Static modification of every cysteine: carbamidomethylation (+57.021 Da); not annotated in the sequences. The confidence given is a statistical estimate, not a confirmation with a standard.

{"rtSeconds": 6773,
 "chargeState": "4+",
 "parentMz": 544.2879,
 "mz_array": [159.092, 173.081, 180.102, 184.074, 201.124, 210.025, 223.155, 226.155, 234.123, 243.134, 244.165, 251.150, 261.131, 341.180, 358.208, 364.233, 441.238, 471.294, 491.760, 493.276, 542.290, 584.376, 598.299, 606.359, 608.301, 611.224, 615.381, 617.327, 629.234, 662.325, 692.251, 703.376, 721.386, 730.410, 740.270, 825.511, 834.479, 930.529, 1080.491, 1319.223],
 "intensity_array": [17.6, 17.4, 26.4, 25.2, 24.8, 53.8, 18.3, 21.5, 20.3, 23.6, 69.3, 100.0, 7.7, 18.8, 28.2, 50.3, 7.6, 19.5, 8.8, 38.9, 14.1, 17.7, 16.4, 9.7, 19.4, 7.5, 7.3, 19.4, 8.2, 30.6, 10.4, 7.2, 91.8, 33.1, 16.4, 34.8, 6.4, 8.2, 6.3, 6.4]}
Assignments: 244.165 = y2 +PK, 358.208 = y3 +N, 471.294 = y4 +I, 584.376 = y5 +I, 441.238 = y7++ +CH, 491.760 = y8++ +T, 542.290 = y9++ +T, 251.150 = b2 +LH, 364.233 = b3 +L, 493.276 = b4 +E, 606.359 = b5 +L, 721.386 = b6 +D, 834.479 = b7 +L, 226.155 = y2-H2O, 341.180 = y3-NH3, 598.299 = y10-NH3++, 662.325 = y11-NH3++, 703.376 = b6-H2O, 223.155 = a2, 243.134 = int LE
What it could be:
- LHLELDLQETTCHIINPK - high
Mods: only the fixed ones
Chemical formula: C95H156N26O30S
Monoisotopic mass: 2173.1201 Da
Error: +1.1 ppm
Share of listed intensity explained: 62%
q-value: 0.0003
Protein: Alpha-2-HS-glycoprotein 1 (ahsg1, A0A1S3KKE9)
Protein positions: 81-98
Species: Salmo salar
Observed mass: 2173.122 Da
Stretches of unproven order: L1-H2, Q8-E9, C12-H13, P17-K18

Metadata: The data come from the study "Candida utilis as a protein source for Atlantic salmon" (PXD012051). The sample was obtained from Salmo salar. Conditions of this sample: material: blood plasma. Protein digestion was performed with trypsin. The experiment used Q Exactive as its mass spectrometer.